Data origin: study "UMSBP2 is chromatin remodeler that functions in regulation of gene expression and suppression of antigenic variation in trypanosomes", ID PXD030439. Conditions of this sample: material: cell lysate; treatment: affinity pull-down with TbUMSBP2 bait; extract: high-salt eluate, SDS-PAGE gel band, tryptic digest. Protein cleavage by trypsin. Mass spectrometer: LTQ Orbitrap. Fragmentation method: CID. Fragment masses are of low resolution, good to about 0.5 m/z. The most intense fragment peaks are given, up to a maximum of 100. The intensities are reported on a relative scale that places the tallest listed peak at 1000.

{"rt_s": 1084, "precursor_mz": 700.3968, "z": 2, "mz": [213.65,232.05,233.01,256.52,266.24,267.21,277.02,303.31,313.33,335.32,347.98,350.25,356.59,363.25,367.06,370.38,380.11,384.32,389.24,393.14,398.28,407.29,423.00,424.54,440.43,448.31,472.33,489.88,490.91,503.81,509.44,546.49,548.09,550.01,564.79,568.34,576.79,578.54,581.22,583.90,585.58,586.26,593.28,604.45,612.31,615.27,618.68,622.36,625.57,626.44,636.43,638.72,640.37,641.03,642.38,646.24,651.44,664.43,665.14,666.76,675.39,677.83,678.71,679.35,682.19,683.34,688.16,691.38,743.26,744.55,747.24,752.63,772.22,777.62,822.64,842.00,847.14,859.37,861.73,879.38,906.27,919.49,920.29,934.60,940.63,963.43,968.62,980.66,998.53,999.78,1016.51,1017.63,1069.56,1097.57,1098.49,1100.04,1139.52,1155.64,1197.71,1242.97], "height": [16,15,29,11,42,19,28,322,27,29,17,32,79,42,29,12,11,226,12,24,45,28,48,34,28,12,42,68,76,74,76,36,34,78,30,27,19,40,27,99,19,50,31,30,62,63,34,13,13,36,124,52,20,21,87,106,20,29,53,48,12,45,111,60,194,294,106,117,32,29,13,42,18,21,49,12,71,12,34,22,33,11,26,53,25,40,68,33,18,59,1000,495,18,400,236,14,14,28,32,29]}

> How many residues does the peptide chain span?
Residues: 12.

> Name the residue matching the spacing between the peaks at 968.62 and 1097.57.
The distance between the peaks is 128.95, which fits the residue mass of glutamate (E), 129.04.

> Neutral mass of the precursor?
1398.779 Da [(m/z − 1.00728) × 2].

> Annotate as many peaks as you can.
303.31 is y2 | 384.32 is b3 | 691.38 is precursor-H2O(2+) | 968.62 is b9 | 1016.51 is y9 | 1017.63 is y9+i | 1097.57 is b10 | 1098.49 is b10+i | 1155.64 is y10-NH3

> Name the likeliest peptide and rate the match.
VQRPPPPPVEQR
Match probability: 0.99

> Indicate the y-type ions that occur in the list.
y2 and y9.

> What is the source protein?
Serine/threonine-protein phosphatase 2A activator (Tb08.29O9.490, Q580F3), residues 212 to 223.

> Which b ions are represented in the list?
b3, b9 and b10.